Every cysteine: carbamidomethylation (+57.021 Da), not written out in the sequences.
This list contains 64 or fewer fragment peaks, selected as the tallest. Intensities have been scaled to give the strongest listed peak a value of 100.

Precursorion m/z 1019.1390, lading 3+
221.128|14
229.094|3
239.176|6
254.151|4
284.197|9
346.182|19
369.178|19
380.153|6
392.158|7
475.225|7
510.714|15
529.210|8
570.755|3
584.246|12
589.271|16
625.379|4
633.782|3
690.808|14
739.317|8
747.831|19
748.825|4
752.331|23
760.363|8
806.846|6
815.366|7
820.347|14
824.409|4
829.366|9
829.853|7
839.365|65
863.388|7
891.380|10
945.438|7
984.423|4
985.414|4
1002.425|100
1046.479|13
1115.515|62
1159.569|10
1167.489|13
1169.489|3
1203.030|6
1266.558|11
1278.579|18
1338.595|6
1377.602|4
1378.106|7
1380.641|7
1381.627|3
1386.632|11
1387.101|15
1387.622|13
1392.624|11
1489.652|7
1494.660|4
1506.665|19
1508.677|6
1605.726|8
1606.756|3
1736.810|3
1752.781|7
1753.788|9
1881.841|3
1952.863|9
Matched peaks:
346.182  y4
475.225  y5 +E
589.271  y6 +N
752.331  y7 +Y
839.365  y8 +S
1002.425  y9 +Y
1115.515  y10 +L
1278.579  y11 +Y
1392.624  y12 +N
1506.665  y13 +N
1605.726  y14 +V
1752.781  y15 +F
1881.841  y16 +E
1952.863  y17 +A
1386.632  y25++
284.197  b3 +GLL
984.423  y9-H2O
985.414  y9-NH3
1489.652  y13-NH3
1377.602  y25-H2O++
1378.106  y25-NH3++
229.094  int(NN)
254.151  int(PGV)
369.178  int(PGVD)
392.158  int(NNY)
529.210  int(PGVDC)
1753.788  y15 13C
Peptide matches:
#1 GLLPGVDCPGHAEFVNNYLYSYNEGGGR [0.99]
Modifications: only the fixed ones
Chemical formula: C135H195N37O43S
Backbone bonds with an ion: 15 of 27
Source protein: Amine oxidase (DPMN_110670, A0A9D4QP63)
Residues: 454-481
Stretches of unproven order: G1-L3, P4-H11, G25-R28

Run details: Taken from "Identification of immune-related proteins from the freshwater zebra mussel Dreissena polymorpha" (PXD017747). Species of origin: Dreissena polymorpha. The study looks for immune proteins of the zebra mussel Dreissena polymorpha by exposing pooled hemolymph ex vivo for 4 h to the protozoan Cryptosporidium parvum or to RNA poly I:C (a virus mimic), against unexposed controls. Hemocytes and plasma were analysed separately by label-free shotgun proteomics, with five replicates per condition and compartment. Enzyme used for proteolysis: trypsin. The data come from Q Exactive HF.